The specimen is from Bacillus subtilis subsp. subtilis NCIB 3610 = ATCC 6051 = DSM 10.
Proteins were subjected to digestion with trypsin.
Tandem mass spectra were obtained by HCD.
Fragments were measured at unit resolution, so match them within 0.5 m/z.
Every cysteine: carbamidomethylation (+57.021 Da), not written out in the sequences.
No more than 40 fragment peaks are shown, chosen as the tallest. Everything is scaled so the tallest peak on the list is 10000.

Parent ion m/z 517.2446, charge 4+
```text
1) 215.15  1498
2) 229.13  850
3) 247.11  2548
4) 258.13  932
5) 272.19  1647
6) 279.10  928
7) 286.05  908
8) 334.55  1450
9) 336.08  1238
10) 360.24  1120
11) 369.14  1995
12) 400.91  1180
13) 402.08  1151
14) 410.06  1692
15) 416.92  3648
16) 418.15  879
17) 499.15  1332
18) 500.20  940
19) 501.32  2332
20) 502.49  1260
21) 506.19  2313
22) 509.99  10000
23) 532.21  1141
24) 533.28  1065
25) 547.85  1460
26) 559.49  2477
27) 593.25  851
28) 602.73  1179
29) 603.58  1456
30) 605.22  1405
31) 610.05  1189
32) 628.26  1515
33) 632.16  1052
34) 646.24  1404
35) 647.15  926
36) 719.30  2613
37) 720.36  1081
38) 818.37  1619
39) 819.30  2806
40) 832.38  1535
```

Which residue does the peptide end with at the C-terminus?
Arginine, i.e. R.

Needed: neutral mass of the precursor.
That works out to 2064.949 Da: (m/z − 1.00728) × 4.

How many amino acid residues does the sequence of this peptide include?
17 residues long.

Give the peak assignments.
369.14 = y3 | 506.19 = y4 | 605.22 = y5 | 719.30 = y6 | 360.24 = y6 2+ | 832.38 = y7 | 416.92 = y7 2+ | 509.99 = y8 2+ | 559.49 = y9 2+ | 602.73 = y10 2+ | 628.26 = b5 | 720.36 = y6 iso1

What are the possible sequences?
EYYDGFSSVWLNVHGHR 0.99

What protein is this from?
L-Lysine--8-amino-7-oxononanoate transaminase (bioK, P53555), residues 45 to 61.